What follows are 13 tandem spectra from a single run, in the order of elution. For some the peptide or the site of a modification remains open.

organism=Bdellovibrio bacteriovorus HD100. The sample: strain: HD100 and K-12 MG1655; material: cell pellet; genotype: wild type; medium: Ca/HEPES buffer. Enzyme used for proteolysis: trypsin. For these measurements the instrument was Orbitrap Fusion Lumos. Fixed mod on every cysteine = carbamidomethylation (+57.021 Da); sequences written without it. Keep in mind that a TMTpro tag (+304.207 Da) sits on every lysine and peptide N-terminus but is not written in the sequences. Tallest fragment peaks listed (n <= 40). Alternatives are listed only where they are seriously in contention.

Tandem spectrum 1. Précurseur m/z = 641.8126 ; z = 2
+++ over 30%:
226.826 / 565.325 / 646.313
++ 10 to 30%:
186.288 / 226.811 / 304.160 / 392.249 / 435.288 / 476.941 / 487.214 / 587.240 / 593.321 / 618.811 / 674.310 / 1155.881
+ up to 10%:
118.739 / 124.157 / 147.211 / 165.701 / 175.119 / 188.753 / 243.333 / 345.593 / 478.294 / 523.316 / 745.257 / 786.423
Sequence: unknown
Neutral mass: 1281.611 Da

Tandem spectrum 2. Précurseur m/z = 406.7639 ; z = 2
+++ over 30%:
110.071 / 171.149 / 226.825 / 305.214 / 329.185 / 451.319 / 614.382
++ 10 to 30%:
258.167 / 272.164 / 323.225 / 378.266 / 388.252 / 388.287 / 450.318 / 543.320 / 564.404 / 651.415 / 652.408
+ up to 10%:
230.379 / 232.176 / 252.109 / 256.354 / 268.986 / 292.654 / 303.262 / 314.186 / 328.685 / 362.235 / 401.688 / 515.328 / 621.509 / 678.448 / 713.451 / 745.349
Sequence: not identified
Neutral mass: 811.513 Da

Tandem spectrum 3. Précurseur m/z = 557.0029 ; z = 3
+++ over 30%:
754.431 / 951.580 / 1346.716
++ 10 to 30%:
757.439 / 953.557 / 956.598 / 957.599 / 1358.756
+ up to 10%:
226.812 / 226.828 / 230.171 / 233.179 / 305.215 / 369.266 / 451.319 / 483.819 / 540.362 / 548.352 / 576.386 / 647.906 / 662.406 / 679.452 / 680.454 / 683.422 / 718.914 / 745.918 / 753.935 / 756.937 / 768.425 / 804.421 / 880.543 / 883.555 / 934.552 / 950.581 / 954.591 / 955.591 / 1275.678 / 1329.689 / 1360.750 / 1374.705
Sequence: KQTLTNAER [high, 90%]
Precursor error: +3.2 ppm
Source protein: DNA mismatch repair protein MutS (mutS, Q6MLQ3)
Neutral mass: 1667.987 Da
Matched peaks:
ion	m/z
y7	804.421
b1^2 +K	369.266
b3^2 +QT	483.819
b4^2 +L	540.362
b6^2 +TN	647.906
b7^2 +A	683.422
intact tag	305.215

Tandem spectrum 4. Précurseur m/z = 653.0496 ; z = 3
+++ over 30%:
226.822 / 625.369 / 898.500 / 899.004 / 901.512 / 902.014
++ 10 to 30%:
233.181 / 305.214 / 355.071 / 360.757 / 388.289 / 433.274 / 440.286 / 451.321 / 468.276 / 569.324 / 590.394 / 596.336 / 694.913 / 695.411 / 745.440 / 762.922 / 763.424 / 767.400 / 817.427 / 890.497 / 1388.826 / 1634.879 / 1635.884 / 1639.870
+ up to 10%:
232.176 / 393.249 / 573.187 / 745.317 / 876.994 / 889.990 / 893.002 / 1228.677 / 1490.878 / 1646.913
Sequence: YTPANGTVELRK [low, 60%]
Neutral mass: 1956.127 Da
Matched peaks:
ion	m/z
y1 +K	451.321
y3^2 +LR	360.757
y10	1388.826
y10^2	694.913
y11^2 +T	745.440
b1 +Y	468.276
b2 +T	569.324
y2-17	590.394
a1	440.286
intact tag	305.214
y10^2+i	695.411

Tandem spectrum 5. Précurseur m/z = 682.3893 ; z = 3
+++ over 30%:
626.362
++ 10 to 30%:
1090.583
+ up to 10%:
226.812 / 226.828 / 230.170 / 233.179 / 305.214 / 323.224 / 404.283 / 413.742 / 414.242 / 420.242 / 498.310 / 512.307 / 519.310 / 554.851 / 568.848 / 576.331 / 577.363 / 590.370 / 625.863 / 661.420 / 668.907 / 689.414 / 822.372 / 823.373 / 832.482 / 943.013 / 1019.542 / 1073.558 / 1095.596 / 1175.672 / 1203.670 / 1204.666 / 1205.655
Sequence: no confident match
Neutral mass: 2044.146 Da

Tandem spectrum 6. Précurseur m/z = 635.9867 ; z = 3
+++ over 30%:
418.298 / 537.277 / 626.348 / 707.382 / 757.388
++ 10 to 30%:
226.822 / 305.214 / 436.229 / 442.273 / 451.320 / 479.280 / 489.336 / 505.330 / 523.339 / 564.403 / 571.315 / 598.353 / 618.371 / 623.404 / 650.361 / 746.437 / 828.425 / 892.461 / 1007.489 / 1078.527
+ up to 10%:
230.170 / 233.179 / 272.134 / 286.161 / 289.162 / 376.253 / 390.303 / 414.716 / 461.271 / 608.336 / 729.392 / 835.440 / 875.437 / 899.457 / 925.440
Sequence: SSFMAADGQGLTFNR [very high, 99%]
Precursor error: +0.4 ppm
Source protein: Chromosome partition protein Smc (smc, Q6MNS9)
Neutral mass: 1904.938 Da
Matched peaks:
ion	m/z
y2 +NR	289.162
y3 +F	436.229
y4 +T	537.277
y5 +L	650.361
y6 +G	707.382
y7 +Q	835.440
y8 +G	892.461
y9 +D	1007.489
y10 +A	1078.527
b2 +SS	479.280
b3 +F	626.348
b4 +M	757.388
b5 +A	828.425
b6 +A	899.457
y2-17	272.134
y8-17	875.437
b2-18	461.271
b3-18	608.336
a3	598.353
a4	729.392
intact tag	305.214

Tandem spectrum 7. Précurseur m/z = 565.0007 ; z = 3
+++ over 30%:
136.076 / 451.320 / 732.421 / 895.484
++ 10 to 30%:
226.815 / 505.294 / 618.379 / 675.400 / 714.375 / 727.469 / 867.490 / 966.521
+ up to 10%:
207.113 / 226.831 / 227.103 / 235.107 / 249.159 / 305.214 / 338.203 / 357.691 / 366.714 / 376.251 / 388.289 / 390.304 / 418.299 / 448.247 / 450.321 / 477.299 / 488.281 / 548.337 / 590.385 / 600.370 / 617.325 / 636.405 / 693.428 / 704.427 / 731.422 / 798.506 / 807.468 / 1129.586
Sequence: AELGGYAYIK [very high, 99%]
Precursor error: +3.5 ppm
Source protein: Organic solvent tolerance protein (ostA, Q6MLA3)
Neutral mass: 1691.980 Da
Matched peaks:
ion	m/z
y1 +K	451.320
y3 +YI	727.469
y4 +A	798.506
b1 +A	376.251
b2 +E	505.294
b3 +L	618.379
b4 +G	675.400
b5 +G	732.421
b6 +Y	895.484
b7 +A	966.521
b8 +Y	1129.586
b3-18	600.370
a2	477.299
a3	590.385
a5	704.427
a6	867.490
internal YA-28	207.113
internal YA	235.107
imm Y	136.076
intact tag	305.214

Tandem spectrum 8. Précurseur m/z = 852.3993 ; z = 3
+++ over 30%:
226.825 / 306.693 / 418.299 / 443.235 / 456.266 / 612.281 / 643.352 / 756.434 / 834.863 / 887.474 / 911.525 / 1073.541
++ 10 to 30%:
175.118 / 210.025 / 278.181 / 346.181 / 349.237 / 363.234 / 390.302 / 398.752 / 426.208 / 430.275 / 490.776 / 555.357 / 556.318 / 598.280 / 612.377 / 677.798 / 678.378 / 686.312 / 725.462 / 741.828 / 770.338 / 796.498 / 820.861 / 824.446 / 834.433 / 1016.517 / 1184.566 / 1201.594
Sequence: none found
Neutral mass: 2554.176 Da

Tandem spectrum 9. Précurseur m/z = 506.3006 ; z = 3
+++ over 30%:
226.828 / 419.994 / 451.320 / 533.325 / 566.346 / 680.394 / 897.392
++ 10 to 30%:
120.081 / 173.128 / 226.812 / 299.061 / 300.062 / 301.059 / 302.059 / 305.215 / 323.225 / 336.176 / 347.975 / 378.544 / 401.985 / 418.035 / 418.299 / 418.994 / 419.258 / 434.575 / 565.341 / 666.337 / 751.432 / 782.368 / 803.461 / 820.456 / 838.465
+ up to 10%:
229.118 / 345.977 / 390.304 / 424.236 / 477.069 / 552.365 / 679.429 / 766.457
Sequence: IDFASLDK [very high, 99%]
Precursor error: +0.4 ppm
Source protein: 4-hydroxy-tetrahydrodipicolinate synthase (dapA, Q6MRM9)
Neutral mass: 1515.880 Da
Matched peaks:
ion	m/z
y1 +K	451.320
y2 +D	566.346
y3 +L	679.429
y4 +S	766.457
y5^2 +A	419.258
b1 +I	418.299
b2 +D	533.325
b3 +F	680.394
b4 +A	751.432
b5 +S	838.465
b5-18	820.456
a1	390.304
internal LD	229.118
imm F	120.081
intact tag	305.215

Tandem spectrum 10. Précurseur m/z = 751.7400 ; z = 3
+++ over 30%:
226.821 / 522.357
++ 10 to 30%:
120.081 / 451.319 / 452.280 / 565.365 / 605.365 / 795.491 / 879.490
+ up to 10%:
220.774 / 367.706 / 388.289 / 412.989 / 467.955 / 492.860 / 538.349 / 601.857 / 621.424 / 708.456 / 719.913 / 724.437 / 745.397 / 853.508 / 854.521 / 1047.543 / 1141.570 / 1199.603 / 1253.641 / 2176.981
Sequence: FIGQEFDGM(ox)ISSVAK [very high, 99%]
Precursor error: -1.2 ppm
Source protein: Ribonuclease R (vacB, Q6MQN7)
Neutral mass: 2252.198 Da
Matched peaks:
ion	m/z
y1 +K	451.319
y2 +A	522.357
y3 +V	621.424
y4 +S	708.456
y5 +S	795.491
b1 +F	452.280
b2 +I	565.365
b5 +GQE	879.490
imm F	120.081

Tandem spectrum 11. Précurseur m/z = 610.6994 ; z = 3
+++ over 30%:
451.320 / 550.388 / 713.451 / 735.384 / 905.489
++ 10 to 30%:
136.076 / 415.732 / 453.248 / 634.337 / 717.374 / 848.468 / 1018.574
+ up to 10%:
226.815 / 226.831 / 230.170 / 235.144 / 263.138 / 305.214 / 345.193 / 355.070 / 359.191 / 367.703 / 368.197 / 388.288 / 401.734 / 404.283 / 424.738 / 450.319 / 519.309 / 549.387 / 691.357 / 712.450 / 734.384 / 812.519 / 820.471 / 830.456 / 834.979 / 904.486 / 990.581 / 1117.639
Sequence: VDDTLGLVYVK [very high, 99%]
Precursor error: -1.7 ppm
Source protein: Penicillin-binding protein 1A (mrcA, Q6MRC8)
Neutral mass: 1829.076 Da
Matched peaks:
ion	m/z
y1 +K	451.320
y2 +V	550.388
y3 +Y	713.451
y4 +V	812.519
b1 +V	404.283
b2 +D	519.309
b3 +D	634.337
b4 +T	735.384
b5 +L	848.468
b6 +G	905.489
b7 +L	1018.574
b8 +V	1117.639
b4-18	717.374
b5-18	830.456
a5	820.471
a7	990.581
internal VY-28	235.144
internal VY	263.138
imm Y	136.076
intact tag	305.214

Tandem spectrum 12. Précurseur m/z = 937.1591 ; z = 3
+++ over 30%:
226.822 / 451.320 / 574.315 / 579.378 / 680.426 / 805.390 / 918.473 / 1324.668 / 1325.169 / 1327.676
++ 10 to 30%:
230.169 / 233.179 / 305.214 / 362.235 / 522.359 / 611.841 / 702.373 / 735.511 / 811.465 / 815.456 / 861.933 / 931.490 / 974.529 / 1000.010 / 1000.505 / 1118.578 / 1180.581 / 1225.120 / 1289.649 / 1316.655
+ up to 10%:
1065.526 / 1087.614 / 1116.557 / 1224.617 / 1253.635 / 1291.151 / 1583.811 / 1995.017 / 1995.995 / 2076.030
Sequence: GDYQGAYKDFAAM(ox)STQK [low, 40%]
Neutral mass: 2808.455 Da
Matched peaks:
ion	m/z
y1 +K	451.320
y2 +Q	579.378
y3 +T	680.426
y16^2	1224.617
b1 +G	362.235
b14^2	1065.526
precursor-17^3	931.490
intact tag	305.214
y16^2+i	1225.120

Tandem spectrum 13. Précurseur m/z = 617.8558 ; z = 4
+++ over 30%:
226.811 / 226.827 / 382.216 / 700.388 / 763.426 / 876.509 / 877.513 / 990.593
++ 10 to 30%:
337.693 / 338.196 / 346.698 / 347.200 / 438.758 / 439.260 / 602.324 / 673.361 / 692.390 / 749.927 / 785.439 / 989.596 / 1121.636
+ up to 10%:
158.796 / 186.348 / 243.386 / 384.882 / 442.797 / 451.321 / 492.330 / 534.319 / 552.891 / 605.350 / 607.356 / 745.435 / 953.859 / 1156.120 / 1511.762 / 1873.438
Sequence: FKVDDADVALIAGEALGR [high, 90%]
Precursor error: +0.4 ppm
Source protein: Putative pirin-related protein (Bd1232, Q6MNL6)
Neutral mass: 2467.394 Da
Matched peaks:
ion	m/z
y6	602.324
y7 +A	673.361
b2^2 +FK	442.797
b3^2 +V	492.330
b5^2 +DD	607.356
b7^2 +AD	700.388
b8^2 +V	749.927
b9^2 +A	785.439